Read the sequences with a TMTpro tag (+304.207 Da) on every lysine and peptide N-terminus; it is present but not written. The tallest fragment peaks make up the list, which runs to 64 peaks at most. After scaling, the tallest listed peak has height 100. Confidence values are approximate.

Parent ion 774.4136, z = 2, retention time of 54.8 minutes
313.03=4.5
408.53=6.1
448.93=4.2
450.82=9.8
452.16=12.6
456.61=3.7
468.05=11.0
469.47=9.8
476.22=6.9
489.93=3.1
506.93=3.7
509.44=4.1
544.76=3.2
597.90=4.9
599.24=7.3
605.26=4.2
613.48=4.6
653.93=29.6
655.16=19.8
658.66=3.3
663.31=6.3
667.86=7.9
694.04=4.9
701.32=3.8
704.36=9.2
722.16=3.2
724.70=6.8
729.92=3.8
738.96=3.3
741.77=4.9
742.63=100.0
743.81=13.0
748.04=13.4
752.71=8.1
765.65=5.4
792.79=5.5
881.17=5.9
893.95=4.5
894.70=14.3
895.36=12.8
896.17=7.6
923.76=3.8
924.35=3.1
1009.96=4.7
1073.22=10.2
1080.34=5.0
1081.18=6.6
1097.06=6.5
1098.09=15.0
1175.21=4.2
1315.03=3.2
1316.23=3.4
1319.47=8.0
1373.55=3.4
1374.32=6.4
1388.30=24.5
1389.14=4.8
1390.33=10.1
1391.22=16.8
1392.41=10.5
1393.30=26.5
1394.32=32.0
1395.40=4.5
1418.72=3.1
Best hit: M[Dioxidation]ADLGGSEK (uncertain, 40%) or another sequence or form (uncertain, 60%)
Precursor neutral mass: 1546.813 Da
Annotation:
313.03=4.5 <unknown>
408.53=6.1 <unknown>
448.93=4.2 <unknown>
450.82=9.8 <unknown>
452.16=12.6 <unknown>
456.61=3.7 <unknown>
468.05=11.0 <b1>
469.47=9.8 <unknown>
476.22=6.9 <unknown>
489.93=3.1 <unknown>
506.93=3.7 <unknown>
509.44=4.1 <unknown>
544.76=3.2 <unknown>
597.90=4.9 <unknown>
599.24=7.3 <unknown>
605.26=4.2 <unknown>
613.48=4.6 <unknown>
653.93=29.6 <unknown>
655.16=19.8 <unknown>
658.66=3.3 <unknown>
663.31=6.3 <unknown>
667.86=7.9 <unknown>
694.04=4.9 <unknown>
701.32=3.8 <unknown>
704.36=9.2 <unknown>
722.16=3.2 <unknown>
724.70=6.8 <unknown>
729.92=3.8 <unknown>
738.96=3.3 <unknown>
741.77=4.9 <unknown>
742.63=100.0 <unknown>
743.81=13.0 <unknown>
748.04=13.4 <unknown>
752.71=8.1 <unknown>
765.65=5.4 <unknown>
792.79=5.5 <unknown>
881.17=5.9 <unknown>
893.95=4.5 <unknown>
894.70=14.3 <y6>
895.36=12.8 <unknown>
896.17=7.6 <unknown>
923.76=3.8 <unknown>
924.35=3.1 <unknown>
1009.96=4.7 <unknown>
1073.22=10.2 <unknown>
1080.34=5.0 <unknown>
1081.18=6.6 <unknown>
1097.06=6.5 <unknown>
1098.09=15.0 <unknown>
1175.21=4.2 <unknown>
1315.03=3.2 <unknown>
1316.23=3.4 <unknown>
1319.47=8.0 <unknown>
1373.55=3.4 <unknown>
1374.32=6.4 <unknown>
1388.30=24.5 <unknown>
1389.14=4.8 <unknown>
1390.33=10.1 <unknown>
1391.22=16.8 <unknown>
1392.41=10.5 <unknown>
1393.30=26.5 <unknown>
1394.32=32.0 <unknown>
1395.40=4.5 <unknown>
1418.72=3.1 <unknown>

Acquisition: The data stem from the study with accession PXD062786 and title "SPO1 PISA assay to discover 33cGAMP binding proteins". Sample species: Bacillus phage SPO1. Sample details: material: phage-infected cell lysate; extract: soluble protein after heat treatment (PISA); multiplexed conditions: buffer control, 3′3′-cGAMP 200 µM, 3′3′-cGG 200 µM; heat gradient 48–58 °C. Proteolytic enzyme: trypsin. Data were collected with CID fragmentation on Orbitrap Eclipse. Expect fragment mass errors of up to 0.5 m/z.